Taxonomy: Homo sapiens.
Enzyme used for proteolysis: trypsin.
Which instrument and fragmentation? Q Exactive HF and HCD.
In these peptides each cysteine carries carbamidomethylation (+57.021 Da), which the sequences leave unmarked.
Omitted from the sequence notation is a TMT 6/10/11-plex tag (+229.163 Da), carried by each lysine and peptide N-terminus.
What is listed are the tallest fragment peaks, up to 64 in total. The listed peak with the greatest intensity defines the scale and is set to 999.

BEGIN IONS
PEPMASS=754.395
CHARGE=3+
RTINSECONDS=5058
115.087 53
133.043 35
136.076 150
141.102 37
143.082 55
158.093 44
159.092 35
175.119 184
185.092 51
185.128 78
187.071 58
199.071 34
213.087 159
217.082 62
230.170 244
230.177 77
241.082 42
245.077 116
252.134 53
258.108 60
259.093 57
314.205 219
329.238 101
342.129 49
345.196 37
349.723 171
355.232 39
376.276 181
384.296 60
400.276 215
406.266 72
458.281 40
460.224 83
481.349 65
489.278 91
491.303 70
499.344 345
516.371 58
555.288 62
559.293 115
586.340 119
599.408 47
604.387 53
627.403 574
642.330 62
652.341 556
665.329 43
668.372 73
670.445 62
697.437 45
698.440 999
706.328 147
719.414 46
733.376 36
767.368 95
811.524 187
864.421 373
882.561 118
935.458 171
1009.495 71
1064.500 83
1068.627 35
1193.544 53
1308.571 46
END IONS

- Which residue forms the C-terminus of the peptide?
  That is arginine (R).

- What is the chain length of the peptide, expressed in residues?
  Its length is 20 residues.

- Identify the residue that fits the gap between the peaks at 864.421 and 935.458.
  A gap of 71.037 fits alanine (A), residue mass 71.037.

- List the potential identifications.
  VAVQAIAADEEAPDYGSGIR
Posterior probability: 0.99

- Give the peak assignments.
  y1 175.119, y5 489.278, y6 652.341, y7 767.368, y8 864.421, y9 935.458, y10 1064.500, y11 1193.544, y12 1308.571, b1 329.238, b2 400.276, b3 499.344, b4 627.403, b5 698.440, b6 811.524, b7 882.561, b9 1068.627, y1-NH3 158.093, a4 599.408, a5 670.445, int. AA-CO 115.087, int. AA 143.082, int. PD-CO 185.092, int. AI 185.128, int. AD 187.071, int. PD 213.087, int. DE-CO 217.082, int. EE-H2O 241.082, int. DE 245.077, int. AAD 258.108, int. EE 259.093, imm Y 136.076, whole tag 230.170
Likely interfering peptide: DDVM[Oxidation]PATYCEIDLDK, charge 3, m/z 753.70; its peaks: y1 376.276, b2 460.224, y2 491.303, b3 559.293, y3 604.387, b4 706.328, y4 719.414